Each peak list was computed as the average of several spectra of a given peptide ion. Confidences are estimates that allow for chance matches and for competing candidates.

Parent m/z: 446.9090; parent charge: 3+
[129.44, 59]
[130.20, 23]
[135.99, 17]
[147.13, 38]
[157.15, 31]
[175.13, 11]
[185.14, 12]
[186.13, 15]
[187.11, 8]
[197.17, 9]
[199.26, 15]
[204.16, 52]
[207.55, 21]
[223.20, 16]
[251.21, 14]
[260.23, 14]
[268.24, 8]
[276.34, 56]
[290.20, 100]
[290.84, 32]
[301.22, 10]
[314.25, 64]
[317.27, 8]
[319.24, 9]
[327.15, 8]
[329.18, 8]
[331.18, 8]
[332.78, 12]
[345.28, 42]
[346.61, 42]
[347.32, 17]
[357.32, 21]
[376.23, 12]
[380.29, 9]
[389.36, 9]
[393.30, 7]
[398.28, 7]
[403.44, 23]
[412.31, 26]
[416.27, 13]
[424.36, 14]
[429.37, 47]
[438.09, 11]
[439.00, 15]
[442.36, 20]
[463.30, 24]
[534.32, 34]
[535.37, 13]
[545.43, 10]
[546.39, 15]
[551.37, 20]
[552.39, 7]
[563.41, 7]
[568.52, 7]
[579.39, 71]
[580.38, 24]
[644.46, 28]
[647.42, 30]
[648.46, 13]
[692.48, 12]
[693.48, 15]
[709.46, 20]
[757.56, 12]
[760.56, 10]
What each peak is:
- 147.13: y1
- 204.16: y2
- 319.24: y3
- 376.23: y4
- 463.30: y5
- 534.32: y6
- 647.42: y7
- 760.56: y8
- 345.28: b3
- 442.36: b4
- 579.39: b5
- 290.20: b5++
- 692.48: b6
- 346.61: b6++
- 403.44: b7++
- 439.00: b8++
- 568.52: b11++
- 398.28: b12+++
- 301.22: y3-H2O
- 317.27: a3
- 551.37: a5
- 535.37: y6 M+1
- 580.38: b5 M+1
- 648.46: y7 M+1
Hits:
1. RTSPHLLASGDGK - 0.99
Molecular formula: C56H95N19O19; Theoretical neutral mass: 1337.7052 Da; Matched intensity: 46%; Order not shown by the fragments: R1-S3

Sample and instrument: The analysed material came from Zea mays. Fragmentation | HCD. Low-resolution MS/MS; allow 0.5 m/z on fragment masses.